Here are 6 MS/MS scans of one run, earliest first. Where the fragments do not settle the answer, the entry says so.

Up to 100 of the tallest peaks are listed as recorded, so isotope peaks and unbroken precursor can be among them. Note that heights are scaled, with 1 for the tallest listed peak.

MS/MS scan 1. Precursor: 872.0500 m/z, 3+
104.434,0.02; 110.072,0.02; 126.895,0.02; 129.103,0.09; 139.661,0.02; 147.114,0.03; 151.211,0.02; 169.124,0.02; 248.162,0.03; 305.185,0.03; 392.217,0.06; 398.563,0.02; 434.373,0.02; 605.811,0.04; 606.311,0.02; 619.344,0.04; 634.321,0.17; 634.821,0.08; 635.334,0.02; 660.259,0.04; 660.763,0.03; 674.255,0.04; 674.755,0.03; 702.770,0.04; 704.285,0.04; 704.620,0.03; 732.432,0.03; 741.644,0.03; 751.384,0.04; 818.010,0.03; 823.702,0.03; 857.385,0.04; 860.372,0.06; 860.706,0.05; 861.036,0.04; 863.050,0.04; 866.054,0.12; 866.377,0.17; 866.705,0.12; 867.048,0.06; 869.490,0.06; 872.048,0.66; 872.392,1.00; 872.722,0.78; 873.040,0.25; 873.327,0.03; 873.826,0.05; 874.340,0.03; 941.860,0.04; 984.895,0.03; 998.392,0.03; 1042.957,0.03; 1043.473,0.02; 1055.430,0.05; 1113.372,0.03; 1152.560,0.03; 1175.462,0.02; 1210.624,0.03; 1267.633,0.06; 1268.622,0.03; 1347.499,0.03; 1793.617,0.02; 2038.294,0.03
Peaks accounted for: nothing assigned
Potential peptides: not identified

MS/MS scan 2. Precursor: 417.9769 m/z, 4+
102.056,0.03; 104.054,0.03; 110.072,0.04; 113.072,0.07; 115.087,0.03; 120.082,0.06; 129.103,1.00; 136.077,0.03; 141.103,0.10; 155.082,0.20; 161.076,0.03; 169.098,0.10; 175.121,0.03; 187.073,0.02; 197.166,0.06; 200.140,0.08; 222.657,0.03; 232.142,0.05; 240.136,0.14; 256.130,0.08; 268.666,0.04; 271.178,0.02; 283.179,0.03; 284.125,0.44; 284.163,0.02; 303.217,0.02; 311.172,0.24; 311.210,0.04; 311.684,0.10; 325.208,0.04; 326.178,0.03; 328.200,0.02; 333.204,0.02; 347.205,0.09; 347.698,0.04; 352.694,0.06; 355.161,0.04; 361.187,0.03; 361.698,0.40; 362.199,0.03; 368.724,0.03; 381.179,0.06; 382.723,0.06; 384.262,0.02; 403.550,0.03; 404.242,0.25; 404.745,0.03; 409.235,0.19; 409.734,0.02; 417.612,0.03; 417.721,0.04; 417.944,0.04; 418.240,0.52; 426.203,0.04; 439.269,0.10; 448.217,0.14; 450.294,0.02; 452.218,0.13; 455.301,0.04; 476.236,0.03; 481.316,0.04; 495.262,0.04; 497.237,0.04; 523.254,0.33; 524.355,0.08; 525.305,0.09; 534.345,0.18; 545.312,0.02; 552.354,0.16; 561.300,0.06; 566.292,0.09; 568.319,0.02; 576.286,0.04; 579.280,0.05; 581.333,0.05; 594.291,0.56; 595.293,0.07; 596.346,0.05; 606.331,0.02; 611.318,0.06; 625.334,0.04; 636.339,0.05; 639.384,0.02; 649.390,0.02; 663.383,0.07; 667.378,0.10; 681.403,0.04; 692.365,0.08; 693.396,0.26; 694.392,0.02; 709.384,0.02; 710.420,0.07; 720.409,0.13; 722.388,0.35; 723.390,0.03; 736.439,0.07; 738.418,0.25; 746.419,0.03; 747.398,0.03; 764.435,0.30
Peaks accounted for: nothing assigned
Potential peptides: no reliable match

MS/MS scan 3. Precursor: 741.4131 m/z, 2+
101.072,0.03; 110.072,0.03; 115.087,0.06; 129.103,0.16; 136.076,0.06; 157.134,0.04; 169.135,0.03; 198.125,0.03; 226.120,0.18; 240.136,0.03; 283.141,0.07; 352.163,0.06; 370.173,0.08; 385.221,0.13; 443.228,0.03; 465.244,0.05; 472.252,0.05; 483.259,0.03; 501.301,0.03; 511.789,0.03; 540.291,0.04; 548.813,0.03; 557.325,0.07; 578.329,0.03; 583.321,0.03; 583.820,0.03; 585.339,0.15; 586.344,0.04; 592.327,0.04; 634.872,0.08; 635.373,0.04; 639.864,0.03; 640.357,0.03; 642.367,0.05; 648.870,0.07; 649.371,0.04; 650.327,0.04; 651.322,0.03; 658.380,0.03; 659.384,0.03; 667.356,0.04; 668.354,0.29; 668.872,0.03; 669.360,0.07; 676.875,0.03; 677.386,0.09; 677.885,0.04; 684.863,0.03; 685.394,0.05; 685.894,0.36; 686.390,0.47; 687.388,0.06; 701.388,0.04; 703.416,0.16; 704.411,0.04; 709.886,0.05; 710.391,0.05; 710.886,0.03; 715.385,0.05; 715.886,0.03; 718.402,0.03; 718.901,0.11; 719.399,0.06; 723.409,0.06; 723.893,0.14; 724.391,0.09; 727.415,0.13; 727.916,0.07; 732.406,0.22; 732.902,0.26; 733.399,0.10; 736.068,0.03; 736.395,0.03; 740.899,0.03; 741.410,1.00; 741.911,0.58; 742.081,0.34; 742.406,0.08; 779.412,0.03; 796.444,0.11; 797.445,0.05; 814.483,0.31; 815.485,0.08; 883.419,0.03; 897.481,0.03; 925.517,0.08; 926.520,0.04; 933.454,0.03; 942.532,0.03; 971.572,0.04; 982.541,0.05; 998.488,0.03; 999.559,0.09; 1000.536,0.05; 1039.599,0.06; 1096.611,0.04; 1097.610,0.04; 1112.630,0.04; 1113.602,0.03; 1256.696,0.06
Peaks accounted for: nothing assigned
Potential peptides: not identified

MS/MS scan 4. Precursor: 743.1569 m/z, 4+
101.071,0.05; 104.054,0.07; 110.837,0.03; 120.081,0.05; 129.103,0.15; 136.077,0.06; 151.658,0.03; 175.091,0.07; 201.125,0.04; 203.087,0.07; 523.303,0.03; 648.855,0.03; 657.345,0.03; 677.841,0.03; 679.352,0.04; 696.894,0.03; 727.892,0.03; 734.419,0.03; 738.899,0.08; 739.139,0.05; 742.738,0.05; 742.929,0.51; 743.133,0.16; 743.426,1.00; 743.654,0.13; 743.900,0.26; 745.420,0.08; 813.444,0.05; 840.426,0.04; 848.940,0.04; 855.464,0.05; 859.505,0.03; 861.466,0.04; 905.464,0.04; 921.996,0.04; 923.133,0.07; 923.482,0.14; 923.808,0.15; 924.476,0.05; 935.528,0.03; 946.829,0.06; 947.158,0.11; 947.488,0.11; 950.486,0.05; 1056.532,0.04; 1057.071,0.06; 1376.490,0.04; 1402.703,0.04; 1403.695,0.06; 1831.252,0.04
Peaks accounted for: nothing assigned
Potential peptides: unassigned

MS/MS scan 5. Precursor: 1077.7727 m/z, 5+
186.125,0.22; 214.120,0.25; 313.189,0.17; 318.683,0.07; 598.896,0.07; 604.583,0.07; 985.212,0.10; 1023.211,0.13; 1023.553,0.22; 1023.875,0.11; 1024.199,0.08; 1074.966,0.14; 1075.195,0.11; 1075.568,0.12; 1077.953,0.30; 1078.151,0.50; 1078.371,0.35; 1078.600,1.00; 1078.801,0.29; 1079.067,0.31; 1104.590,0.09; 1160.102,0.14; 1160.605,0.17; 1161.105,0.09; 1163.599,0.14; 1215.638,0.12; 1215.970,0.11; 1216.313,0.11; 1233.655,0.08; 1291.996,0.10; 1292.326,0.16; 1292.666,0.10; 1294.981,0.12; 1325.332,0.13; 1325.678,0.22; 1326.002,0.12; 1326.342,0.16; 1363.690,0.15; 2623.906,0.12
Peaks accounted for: nothing assigned
Potential peptides: unknown

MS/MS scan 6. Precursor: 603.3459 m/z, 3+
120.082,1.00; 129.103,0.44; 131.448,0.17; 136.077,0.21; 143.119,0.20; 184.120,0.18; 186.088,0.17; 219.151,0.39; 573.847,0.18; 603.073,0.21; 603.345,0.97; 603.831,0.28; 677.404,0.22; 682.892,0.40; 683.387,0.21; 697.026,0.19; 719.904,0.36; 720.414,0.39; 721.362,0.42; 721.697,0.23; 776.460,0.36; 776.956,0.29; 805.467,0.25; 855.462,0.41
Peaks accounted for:
| m/z | ion |
|---|---|
| 120.082 | immonium F |
| 129.103 | y1-H2O |
| 186.088 | b3 |
| 603.345 | precursor^3 |
| 719.904 | y14^2 |
| 776.460 | y15^2 |
| 776.956 | y15^2 13C |
Potential peptides:
1. GAGAIFTFGLKGGVKEGAK (0.60)
2. something unlisted (0.40)

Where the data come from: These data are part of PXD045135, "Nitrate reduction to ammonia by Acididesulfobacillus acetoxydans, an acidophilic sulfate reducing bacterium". The specimen is from Acididesulfobacillus acetoxydans. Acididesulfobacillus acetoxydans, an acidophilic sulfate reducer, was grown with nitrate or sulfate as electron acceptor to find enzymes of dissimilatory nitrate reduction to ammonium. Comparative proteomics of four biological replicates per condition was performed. Conditions of this sample: strain: DSM 29876; material: cells; medium: anoxic basal medium with glycerol and yeast extract; time: mid-exponential phase; treatment: sulfate as electron acceptor (20 mM sulfate). The proteins were cleaved with trypsin. Spectra were acquired by HCD fragmentation; the instrument was Orbitrap Exploris 480.